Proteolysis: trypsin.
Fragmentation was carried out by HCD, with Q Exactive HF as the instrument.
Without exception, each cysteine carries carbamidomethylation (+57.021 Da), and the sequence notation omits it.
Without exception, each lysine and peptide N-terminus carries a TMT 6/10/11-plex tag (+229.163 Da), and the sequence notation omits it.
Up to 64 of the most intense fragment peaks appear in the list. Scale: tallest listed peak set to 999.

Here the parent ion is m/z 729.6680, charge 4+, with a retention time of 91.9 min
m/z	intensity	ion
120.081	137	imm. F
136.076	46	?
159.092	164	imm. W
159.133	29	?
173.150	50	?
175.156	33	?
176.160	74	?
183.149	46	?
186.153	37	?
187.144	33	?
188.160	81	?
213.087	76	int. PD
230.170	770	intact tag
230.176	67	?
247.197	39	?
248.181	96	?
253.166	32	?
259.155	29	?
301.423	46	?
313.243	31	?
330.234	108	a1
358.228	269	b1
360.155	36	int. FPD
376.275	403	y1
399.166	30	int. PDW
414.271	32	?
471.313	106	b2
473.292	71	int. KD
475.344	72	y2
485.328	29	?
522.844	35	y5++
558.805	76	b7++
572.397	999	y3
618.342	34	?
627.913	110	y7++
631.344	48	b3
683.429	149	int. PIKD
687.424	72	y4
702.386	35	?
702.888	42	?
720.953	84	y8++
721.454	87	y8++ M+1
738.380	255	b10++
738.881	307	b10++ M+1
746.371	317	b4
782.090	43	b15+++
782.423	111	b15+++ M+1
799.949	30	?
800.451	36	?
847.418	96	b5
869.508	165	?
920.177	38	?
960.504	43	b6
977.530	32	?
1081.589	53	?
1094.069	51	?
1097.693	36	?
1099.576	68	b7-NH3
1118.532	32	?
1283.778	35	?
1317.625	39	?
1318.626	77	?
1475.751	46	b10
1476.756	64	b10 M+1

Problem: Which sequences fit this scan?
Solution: QLCDTLRFPDWPIKDPVK
Estimated confidence: 0.99

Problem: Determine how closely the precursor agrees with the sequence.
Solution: The calculated value is m/z 729.6660, and the resulting error is +2.8 ppm.

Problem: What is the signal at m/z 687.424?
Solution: The ion at m/z 687.424 is y4, corresponding to the last 4 residues (DPVK), charge 1+.